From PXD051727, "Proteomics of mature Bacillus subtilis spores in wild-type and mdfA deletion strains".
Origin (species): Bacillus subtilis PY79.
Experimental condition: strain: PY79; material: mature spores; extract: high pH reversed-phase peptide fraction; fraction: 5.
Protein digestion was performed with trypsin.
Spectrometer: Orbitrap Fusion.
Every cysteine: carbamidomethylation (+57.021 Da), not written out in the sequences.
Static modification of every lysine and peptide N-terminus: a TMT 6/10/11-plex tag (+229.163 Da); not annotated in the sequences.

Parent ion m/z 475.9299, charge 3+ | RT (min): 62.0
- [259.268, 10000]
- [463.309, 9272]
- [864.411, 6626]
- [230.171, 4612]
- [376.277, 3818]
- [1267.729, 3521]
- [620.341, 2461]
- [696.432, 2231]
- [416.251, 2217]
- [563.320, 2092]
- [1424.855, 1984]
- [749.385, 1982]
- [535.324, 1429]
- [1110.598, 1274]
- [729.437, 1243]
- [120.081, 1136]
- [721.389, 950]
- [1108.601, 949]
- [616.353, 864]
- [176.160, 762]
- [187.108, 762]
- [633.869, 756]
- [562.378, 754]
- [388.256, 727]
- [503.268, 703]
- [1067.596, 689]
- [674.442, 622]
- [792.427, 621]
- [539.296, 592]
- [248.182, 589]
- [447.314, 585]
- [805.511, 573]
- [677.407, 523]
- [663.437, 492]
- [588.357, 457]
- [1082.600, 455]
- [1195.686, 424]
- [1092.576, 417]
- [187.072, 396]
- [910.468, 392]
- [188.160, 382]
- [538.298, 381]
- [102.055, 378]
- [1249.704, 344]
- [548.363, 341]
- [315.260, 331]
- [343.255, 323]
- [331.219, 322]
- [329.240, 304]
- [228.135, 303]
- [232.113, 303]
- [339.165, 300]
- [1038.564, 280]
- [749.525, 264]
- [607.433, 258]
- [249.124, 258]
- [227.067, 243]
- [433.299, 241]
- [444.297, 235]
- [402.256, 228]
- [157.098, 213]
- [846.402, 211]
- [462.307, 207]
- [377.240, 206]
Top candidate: WFGEDVSK
Confidence: very high, 99%
Modifications: only the fixed ones
Error: -1.9 ppm
Matched intensity: 52%
Backbone bonds with an ion: 7 of 7
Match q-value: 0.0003
Protein: L-cystine-binding protein TcyA (tcyA, P42199)
Protein positions: 261-268
Protein's organism: Bacillus subtilis
Peak labels: y1 = 376.277 | y2 = 463.309 | y3 = 562.378 | y4 = 677.407 | b1 = 416.251 | b2 = 563.320 | b3 = 620.341 | b4 = 749.385 | b5 = 864.411 | b5-H2O = 846.402 | a1 = 388.256 | a2 = 535.324 | a4 = 721.389 | int(GE) = 187.072 | int(VS) = 187.108 | Imm-E = 102.055 | Imm-F = 120.081 | tag ion = 230.171
Apparently also in the isolation window: GESILFTAK (3+), giving y2 = 447.314 | b3 = 503.268 | y3 = 548.363 | b4 = 616.353 | b5 = 729.437